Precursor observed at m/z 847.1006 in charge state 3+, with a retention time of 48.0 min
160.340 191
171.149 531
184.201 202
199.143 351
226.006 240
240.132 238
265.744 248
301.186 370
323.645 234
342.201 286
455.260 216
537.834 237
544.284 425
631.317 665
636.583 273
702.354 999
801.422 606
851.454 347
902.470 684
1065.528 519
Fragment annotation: 702.354 [y7], 902.470 [y9], 631.317 [y6], 801.422 [y8], 171.149 [a2], 1065.528 [y10], 544.284 [y5], 301.186 [y3], 199.143 [b2], 342.201 [int. VLE]
Peptide matches:
1. VVLEVVEHDPQTGAYTVASGWGPK, probability 90%
Mods: none | Molecular formula: C115H175N29O36 | Precursor error: +1.8 ppm | Matched intensity: 69% | Cleavages seen: 8 of 23 | Taxon: Mycolicibacterium smegmatis | Order not fixed by the main ion series: L3-A14, G20-W21, G22-K24

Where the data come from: organism=Mycolicibacterium smegmatis. Experimental condition: material: cells; genotype: ApeB-FLAG; treatment: anhydrotetracycline induction; dose: 10 ng/mL anhydrotetracycline; time: stationary phase (24 h); medium: Middlebrook 7H9 with 0.2% glycerol and 0.05% Tween 80; extract: anti-FLAG immunoprecipitation eluate. Digestion was done with trypsin. Measured on Orbitrap Fusion Lumos (HCD).